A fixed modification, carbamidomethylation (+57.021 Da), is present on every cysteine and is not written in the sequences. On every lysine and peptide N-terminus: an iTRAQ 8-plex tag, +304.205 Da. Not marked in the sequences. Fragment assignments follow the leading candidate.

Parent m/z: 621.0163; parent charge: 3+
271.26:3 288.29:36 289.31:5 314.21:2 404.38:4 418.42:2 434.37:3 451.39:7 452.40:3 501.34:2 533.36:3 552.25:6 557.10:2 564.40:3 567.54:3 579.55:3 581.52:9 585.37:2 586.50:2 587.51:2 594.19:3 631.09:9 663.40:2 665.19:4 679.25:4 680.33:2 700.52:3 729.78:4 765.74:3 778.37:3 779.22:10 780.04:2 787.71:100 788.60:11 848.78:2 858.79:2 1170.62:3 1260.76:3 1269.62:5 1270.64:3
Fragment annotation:
288.29: y2 +LR
700.52: y6
665.19: y11^2
404.38: b1 +V
533.36: b2 +E
581.52: b7^2
1260.76: b8 +V
631.09: b8^2
787.71: b11^2 +PTD
271.26: y2-17
What it could be: {"VETLREEVPTDLR": "confident, 99%"}
Modifications: only the fixed ones
Monoisotopic mass: 1860.0259 Da
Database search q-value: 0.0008
Protein: BSD domain containing 1 (Bsdc1, A0A8I6AS17)
Precursor neutral mass: 1860.027 Da
Residues whose order the peaks leave open: T3-E7, P9-D11, L12-R13

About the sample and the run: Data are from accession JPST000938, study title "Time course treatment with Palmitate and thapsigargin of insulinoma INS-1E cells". Species: Rattus rattus. Protein digestion was performed with trypsin. The fragmentation method was CID, and the measurements were made on LTQ Orbitrap Velos. Expect fragment mass errors of up to 0.5 m/z.